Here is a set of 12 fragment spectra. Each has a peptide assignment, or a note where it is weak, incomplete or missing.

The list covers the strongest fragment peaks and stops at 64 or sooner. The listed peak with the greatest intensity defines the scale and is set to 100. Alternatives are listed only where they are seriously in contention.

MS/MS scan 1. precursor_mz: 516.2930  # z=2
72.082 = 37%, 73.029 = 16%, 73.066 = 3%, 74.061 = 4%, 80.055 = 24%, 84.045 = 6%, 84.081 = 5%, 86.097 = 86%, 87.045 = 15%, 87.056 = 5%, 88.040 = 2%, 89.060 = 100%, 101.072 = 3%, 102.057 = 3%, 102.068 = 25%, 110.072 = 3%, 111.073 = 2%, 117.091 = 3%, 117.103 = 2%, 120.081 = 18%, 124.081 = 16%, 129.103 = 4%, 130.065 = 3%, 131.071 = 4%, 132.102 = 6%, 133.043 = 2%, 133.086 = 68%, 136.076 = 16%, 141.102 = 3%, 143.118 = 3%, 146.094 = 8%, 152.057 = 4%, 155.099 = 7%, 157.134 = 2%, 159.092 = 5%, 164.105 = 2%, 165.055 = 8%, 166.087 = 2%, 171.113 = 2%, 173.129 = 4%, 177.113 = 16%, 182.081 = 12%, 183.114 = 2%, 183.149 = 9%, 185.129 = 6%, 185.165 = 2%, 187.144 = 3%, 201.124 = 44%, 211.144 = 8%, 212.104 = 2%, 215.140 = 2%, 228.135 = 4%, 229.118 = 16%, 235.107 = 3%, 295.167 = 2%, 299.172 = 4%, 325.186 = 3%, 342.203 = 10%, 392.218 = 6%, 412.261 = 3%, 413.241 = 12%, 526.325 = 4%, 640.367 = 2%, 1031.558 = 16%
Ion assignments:
- y1 +Y, 182.081
- y2 +L, 295.167
- y3 +P, 392.218
- b2 +DI, 229.118
- b3 +I, 342.203
- b4 +A, 413.241
- b5 +L, 526.325
- b6 +N, 640.367
- a1, 88.040
- a2, 201.124
- internal-ALN, 299.172
- internal-LNP, 325.186
- imm(L/I), 86.097
- imm(N), 87.056
- imm(Y), 136.076
Candidate peptides:
- DIIALNPLY, 95%

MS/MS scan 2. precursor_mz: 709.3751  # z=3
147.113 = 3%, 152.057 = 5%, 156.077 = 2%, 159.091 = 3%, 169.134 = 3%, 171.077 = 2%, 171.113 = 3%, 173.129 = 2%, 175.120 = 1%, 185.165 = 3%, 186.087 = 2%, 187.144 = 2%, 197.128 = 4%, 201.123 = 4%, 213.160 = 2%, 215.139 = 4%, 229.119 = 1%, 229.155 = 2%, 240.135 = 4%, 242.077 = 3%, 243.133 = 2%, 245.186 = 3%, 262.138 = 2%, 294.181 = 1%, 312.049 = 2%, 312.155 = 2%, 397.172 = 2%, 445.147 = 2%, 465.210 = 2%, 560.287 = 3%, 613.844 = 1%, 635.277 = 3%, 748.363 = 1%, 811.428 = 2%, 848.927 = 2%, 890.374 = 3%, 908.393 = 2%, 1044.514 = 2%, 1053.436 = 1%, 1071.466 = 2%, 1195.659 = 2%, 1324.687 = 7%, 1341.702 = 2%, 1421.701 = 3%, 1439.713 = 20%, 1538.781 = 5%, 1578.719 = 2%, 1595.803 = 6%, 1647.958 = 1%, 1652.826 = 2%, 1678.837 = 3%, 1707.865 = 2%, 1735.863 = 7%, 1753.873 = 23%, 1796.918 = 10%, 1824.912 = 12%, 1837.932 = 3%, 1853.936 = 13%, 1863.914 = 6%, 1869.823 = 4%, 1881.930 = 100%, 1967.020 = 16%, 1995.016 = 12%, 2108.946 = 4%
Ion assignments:
- y2 +LL, 245.186
- b2 +IV, 213.160
- b7, 811.428
- b11, 1324.687
- b12 +D, 1439.713
- b13 +V, 1538.781
- b14 +G, 1595.803
- b15++ +T, 848.927
- b16 +G, 1753.873
- b17 +A, 1824.912
- b18 +G, 1881.930
- b19 +L, 1995.016
- y16-H2O, 1652.826
- b12-H2O, 1421.701
- b15-H2O, 1678.837
- b16-H2O, 1735.863
- b18-H2O, 1863.914
- a2, 185.165
- a17, 1796.918
- a18, 1853.936
- a19, 1967.020
- internal-GL, 171.113
- internal-GAG, 186.087
- internal-EL-CO, 215.139
- internal-EL, 243.133
Candidate peptides:
- IVSRPEELREDDVGTGAGLL, 99%

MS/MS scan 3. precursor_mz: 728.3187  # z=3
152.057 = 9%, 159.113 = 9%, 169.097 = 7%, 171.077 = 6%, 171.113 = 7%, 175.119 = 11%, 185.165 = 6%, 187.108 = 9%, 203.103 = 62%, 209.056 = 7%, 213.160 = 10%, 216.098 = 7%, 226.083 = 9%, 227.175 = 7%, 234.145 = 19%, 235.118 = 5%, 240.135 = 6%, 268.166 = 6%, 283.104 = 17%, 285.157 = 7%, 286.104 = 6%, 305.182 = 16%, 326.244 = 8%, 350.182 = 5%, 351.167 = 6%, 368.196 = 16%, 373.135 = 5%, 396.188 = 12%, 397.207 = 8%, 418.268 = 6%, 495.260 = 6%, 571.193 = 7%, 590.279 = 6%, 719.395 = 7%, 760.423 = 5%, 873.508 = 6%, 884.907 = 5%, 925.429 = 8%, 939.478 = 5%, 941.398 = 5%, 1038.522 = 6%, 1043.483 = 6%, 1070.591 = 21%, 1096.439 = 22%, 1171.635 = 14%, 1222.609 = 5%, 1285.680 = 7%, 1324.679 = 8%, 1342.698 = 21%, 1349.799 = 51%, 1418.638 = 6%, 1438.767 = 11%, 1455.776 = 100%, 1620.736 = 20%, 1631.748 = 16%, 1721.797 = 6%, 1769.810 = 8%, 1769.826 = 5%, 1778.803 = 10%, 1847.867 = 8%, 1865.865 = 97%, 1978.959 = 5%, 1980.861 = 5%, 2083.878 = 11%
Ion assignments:
- y2 +PS, 203.103
- y11, 1096.439
- y16, 1620.736
- y17 +T, 1721.797
- y20 +SDC(cam), 2083.878
- b2 +VS, 187.108
- b19, 1980.861
- b2-H2O, 169.097
- a2, 159.113
Candidate peptides:
- VSDC(cam)TPAVEKPVSDADASEPS plus a sodium ion in place of a proton (+21.982 Da), site not determined, 40%

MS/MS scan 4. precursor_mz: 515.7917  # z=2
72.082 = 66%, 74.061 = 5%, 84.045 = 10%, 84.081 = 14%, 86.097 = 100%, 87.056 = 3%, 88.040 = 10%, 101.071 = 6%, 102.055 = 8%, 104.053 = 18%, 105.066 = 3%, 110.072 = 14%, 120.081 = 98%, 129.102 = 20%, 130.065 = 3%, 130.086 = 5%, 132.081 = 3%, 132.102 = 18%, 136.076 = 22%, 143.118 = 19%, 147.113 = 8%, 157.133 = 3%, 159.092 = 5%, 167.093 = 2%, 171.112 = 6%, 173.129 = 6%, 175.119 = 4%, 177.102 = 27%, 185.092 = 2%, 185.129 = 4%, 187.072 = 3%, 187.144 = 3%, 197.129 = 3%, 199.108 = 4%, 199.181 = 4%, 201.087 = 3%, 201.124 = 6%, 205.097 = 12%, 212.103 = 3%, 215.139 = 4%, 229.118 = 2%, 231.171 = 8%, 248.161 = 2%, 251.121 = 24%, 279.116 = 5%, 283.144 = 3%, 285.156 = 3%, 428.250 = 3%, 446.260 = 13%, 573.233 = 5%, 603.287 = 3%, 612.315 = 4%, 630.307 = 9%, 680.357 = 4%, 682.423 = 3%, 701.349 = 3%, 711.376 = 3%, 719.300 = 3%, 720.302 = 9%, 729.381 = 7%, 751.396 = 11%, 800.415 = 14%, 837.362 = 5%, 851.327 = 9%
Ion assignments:
- y1 +L, 132.102
- y2 +V, 231.171
- b6, 630.307
- b7 +V, 729.381
- b8 +A, 800.415
- b2-NH3, 199.108
- imm(V), 72.082
- imm(E-H2O), 84.045
- imm(K-NH3), 84.081
- imm(L/I), 86.097
- imm(D), 88.040
- imm(E), 102.055
Candidate peptides:
- SKVDEAVAVL, 50%

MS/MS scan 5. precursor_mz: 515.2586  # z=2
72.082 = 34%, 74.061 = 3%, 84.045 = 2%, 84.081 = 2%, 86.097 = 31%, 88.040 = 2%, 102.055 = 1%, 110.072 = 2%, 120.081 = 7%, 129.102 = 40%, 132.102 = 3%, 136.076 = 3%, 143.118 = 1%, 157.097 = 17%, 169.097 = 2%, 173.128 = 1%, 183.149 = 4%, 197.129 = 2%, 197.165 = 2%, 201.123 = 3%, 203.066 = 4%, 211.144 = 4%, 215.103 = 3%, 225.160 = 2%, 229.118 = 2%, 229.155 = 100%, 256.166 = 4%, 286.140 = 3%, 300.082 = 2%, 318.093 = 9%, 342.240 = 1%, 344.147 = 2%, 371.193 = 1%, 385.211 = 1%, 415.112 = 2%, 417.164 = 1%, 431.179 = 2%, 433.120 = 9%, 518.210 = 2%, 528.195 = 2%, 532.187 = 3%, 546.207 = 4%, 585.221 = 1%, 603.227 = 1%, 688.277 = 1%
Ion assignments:
- y1 +L, 132.102
- y2 +P, 229.155
- y3 +L, 342.240
- b2 +GV, 157.097
- b3 +V, 256.166
- b4 +D, 371.193
- b7 +SDD, 688.277
- y2-H2O, 211.144
- a2, 129.102
- internal-DL-CO, 201.123
- internal-DS, 203.066
- internal-VD, 215.103
- internal-DL, 229.118
- internal-DSD-H2O, 300.082
- internal-DSD, 318.093
- internal-DDL, 344.147
- internal-VDSD, 417.164
- internal-SDDL, 431.179
- internal-DSDD, 433.120
- imm(V), 72.082
- imm(L/I), 86.097
- imm(D), 88.040
Candidate peptides:
- GVVDSDDLPL, 99%

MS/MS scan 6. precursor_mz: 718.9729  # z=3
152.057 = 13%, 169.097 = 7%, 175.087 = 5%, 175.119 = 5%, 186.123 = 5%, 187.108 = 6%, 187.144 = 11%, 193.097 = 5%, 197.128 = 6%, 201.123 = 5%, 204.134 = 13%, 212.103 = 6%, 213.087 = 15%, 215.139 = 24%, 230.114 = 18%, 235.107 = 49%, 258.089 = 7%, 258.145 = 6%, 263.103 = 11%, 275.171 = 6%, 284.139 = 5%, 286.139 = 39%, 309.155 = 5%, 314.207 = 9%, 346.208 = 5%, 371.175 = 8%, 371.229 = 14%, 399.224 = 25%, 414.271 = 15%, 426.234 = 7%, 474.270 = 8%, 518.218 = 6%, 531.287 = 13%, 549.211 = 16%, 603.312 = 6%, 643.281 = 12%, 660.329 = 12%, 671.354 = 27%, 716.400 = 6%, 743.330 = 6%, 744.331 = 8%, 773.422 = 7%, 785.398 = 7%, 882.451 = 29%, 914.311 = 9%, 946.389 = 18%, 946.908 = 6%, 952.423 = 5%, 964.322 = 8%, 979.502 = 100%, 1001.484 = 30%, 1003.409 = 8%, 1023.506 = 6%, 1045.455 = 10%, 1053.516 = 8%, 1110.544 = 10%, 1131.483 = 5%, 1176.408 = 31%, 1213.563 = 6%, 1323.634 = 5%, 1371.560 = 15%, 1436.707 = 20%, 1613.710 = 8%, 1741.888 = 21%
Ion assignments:
- y2 +GK, 204.134
- y4 +PL, 414.271
- y6 +PC(cam), 671.354
- y7 +N, 785.398
- y8 +P, 882.451
- y9 +P, 979.502
- y17++, 946.908
- b2 +DF, 263.103
- b8, 964.322
- b10 +PD, 1176.408
- y2-H2O, 186.123
- y2-NH3, 187.108
- a2, 235.107
- internal-PPN, 309.155
- internal-C(cam)PL, 371.175
Candidate peptides:
- DFSEDQGYPDPPNPC(cam)PLGK with a sodium ion in place of a proton (+21.982 Da); the site is not settled, 40%

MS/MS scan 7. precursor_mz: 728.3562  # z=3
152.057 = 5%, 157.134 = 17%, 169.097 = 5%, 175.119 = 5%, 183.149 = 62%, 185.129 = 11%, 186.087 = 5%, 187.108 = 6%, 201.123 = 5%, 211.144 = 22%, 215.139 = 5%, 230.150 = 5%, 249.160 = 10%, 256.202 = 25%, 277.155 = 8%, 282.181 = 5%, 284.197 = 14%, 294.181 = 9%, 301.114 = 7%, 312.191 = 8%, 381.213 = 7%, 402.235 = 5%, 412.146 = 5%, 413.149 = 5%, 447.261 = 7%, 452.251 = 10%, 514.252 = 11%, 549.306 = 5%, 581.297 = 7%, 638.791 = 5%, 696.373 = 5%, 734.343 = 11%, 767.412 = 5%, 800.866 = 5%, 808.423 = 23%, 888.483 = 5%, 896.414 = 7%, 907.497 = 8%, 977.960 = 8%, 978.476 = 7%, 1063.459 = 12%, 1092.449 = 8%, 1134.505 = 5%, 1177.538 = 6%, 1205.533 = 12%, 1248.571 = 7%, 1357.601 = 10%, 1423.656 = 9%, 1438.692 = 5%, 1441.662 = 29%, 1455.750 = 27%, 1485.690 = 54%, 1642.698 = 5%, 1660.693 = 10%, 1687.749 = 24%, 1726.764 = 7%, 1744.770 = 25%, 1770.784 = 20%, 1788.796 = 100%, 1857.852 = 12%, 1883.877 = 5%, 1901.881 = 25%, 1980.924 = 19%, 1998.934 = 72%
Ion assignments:
- y2 +FK, 294.181
- y3 +S, 381.213
- y4 +A, 452.251
- y5 +E, 581.297
- y8 +GAV, 808.423
- y9 +V, 907.497
- y16++, 800.866
- y17 +S, 1687.749
- y18 +T, 1788.796
- y19 +I, 1901.881
- y20 +P, 1998.934
- b2 +LA, 185.129
- b3 +P, 282.181
- b10, 1063.459
- b11 +A, 1134.505
- b12 +A, 1205.533
- y2-NH3, 277.155
- y18-H2O, 1770.784
- y19-H2O, 1883.877
- y20-H2O, 1980.924
- b16-H2O, 1485.690
- a2, 157.134
- a12, 1177.538
- internal-AP, 169.097
- internal-PI-CO, 183.149
- internal-PI, 211.144
- internal-IT, 215.139
- internal-PIT, 312.191
Candidate peptides:
- LAPITSDPTEAAAVGAVEASFK + a calcium ion in place of two protons (+37.947 Da) (site open), 90%

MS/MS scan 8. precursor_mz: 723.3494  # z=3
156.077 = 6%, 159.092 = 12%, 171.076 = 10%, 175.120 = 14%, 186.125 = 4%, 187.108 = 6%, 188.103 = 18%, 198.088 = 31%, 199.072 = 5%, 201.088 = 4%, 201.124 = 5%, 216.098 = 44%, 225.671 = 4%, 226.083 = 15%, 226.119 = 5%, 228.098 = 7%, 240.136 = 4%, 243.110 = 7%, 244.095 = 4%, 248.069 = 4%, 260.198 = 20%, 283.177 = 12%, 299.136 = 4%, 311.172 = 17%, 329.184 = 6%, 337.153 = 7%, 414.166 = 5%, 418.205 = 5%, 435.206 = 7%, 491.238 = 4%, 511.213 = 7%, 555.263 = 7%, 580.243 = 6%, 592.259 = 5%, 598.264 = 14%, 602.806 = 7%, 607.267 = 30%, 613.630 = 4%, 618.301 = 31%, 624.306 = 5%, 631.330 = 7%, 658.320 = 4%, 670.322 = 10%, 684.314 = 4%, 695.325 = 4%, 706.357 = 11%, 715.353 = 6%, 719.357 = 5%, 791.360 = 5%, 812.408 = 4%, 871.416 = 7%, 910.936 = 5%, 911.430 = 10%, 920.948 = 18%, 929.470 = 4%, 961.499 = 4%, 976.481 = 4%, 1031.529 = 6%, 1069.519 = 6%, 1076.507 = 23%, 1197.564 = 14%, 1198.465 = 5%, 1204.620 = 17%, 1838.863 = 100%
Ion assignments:
- y1 +R, 175.120
- y3 +NE, 418.205
- y4 +H, 555.263
- y5 +E, 684.314
- y6 +K, 812.408
- y8 +QE, 1069.519
- y9 +Q, 1197.564
- y11++ +TI, 706.357
- y14++ +SNE, 871.416
- y15 +P, 1838.863
- y15+++, 613.630
- y16++ +L, 976.481
- b2 +NT, 216.098
- b3 +L, 329.184
- y15-H2O++, 910.936
- y15-NH3++, 911.430
- b2-H2O, 198.088
- b2-NH3, 199.072
- b3-H2O, 311.172
- a2, 188.103
- internal-NE-H2O, 226.083
- internal-NE, 244.095
- internal-PSN, 299.136
Candidate peptides:
- NTLPSNETIQQEKEHNER with an M+1 precursor, 99%

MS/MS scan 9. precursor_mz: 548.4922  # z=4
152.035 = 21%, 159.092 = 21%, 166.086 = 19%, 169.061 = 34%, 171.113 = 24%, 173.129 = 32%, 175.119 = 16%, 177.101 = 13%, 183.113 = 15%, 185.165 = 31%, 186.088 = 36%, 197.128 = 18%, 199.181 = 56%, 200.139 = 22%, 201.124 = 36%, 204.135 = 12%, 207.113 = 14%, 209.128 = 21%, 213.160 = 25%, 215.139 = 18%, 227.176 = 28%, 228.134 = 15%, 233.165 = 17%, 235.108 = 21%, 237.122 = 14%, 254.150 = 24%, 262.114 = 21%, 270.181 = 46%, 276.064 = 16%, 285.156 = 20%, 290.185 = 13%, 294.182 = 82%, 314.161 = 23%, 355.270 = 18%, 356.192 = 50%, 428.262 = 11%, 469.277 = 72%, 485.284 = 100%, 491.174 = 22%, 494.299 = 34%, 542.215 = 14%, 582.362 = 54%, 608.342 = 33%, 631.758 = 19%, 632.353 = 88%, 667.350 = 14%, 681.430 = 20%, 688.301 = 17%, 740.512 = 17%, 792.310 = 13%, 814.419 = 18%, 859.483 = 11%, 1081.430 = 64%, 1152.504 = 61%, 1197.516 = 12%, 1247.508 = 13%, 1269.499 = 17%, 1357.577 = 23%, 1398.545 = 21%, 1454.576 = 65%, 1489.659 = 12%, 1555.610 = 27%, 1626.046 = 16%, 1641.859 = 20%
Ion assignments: none made
Candidate peptides: unidentified

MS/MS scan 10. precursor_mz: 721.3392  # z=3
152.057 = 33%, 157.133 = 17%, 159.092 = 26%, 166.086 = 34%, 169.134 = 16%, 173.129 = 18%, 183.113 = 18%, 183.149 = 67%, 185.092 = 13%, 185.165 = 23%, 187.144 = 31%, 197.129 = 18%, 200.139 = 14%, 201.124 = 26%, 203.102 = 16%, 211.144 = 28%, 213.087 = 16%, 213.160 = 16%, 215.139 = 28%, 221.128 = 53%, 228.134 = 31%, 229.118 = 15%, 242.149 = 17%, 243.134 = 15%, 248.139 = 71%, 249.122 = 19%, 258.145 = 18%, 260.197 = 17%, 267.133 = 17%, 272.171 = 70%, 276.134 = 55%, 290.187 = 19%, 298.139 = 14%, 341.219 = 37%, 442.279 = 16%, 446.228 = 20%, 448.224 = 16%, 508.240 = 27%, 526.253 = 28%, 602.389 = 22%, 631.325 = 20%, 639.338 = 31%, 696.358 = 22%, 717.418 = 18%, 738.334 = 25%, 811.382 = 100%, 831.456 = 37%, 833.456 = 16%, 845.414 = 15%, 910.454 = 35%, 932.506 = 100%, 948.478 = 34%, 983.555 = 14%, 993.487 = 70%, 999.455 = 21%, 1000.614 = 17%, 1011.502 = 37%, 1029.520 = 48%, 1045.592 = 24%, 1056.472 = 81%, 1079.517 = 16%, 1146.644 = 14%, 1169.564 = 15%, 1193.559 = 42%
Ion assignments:
- y1 +F, 166.086
- y2 +T, 267.133
- y5 +PGS, 508.240
- y9, 999.455
- y10 +G, 1056.472
- y11 +I, 1169.564
- b2 +TT, 203.102
- y2-H2O, 249.122
- b2-H2O, 185.092
Candidate peptides:
- TTDGVYEGVAIGGDRYPGSTF, 90%

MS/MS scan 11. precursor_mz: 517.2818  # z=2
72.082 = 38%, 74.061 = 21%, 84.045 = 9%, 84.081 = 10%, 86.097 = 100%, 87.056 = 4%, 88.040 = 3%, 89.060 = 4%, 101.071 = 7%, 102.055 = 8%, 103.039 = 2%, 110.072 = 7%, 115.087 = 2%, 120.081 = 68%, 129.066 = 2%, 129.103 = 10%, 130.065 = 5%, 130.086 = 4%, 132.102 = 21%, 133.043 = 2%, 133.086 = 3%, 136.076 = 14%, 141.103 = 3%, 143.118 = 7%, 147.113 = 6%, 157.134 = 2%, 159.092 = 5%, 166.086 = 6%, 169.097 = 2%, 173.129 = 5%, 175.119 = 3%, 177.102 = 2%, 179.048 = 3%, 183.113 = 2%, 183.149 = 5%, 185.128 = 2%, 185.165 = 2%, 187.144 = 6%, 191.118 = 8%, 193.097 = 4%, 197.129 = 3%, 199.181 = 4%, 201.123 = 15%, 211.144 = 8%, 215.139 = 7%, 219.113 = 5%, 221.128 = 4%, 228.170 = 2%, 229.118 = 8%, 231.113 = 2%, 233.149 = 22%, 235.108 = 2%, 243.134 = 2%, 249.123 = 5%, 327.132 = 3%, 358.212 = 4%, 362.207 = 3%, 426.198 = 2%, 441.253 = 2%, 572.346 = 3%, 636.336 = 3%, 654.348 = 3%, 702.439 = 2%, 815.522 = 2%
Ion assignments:
- y1 +L, 132.102
- y2 +T, 233.149
- b2 +VE, 229.118
- b7, 654.348
- y2-H2O, 215.139
- y3-H2O, 362.207
- y5-H2O, 572.346
- b5-H2O, 426.198
- b7-H2O, 636.336
- a2, 201.123
- internal-PL-CO, 183.149
- internal-PL, 211.144
- internal-FT-CO, 221.128
- internal-FT-H2O, 231.113
- internal-FT, 249.123
- internal-PLF, 358.212
- imm(V), 72.082
- imm(T), 74.061
- imm(E-H2O), 84.045
- imm(L/I), 86.097
- imm(E), 102.055
- imm(F), 120.081
Candidate peptides:
- VEGGTPLFTL, 65%

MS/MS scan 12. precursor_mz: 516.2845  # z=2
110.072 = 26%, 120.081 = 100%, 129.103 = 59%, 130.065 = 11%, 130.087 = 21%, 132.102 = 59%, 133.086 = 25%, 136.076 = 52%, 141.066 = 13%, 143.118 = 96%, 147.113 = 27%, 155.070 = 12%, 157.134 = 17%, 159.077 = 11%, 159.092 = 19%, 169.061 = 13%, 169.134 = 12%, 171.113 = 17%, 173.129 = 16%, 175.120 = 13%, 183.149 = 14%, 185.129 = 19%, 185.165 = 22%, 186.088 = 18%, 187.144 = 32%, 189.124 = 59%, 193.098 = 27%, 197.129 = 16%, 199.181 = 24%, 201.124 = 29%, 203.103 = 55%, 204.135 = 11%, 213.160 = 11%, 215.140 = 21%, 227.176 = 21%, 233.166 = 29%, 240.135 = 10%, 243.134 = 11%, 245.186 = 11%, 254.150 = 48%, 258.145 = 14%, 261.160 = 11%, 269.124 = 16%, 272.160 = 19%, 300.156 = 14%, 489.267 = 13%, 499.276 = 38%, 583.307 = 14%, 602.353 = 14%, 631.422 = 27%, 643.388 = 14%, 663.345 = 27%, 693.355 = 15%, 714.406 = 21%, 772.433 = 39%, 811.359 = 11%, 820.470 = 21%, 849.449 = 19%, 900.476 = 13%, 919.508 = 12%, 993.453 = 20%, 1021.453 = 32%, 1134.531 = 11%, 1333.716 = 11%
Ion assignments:
- y1 +I, 132.102
- y2 +G, 189.124
- b2 +KE, 258.145
- b6, 714.406
- b8 +EG, 900.476
- y2-H2O, 171.113
- y3-H2O, 300.156
- b2-H2O, 240.135
- b5-H2O, 583.307
Candidate peptides:
- KEELTLEGI, 70%

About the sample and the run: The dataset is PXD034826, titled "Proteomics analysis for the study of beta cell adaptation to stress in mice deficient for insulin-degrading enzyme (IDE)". Source species: Mus musculus. The study asks how deficiency of insulin-degrading enzyme (IDE) affects protein homeostasis and the unfolded protein response in pancreatic beta cells. Islets from three IDE knockout and three wild-type non-obese diabetic (NOD) mice were compared by label-free proteomics, each sample injected three times. The sample was digested using trypsin. The experiment used timsTOF as its mass spectrometer. The peak lists were processed by MaxQuant, which moves fragments of known charge to their 1+ m/z.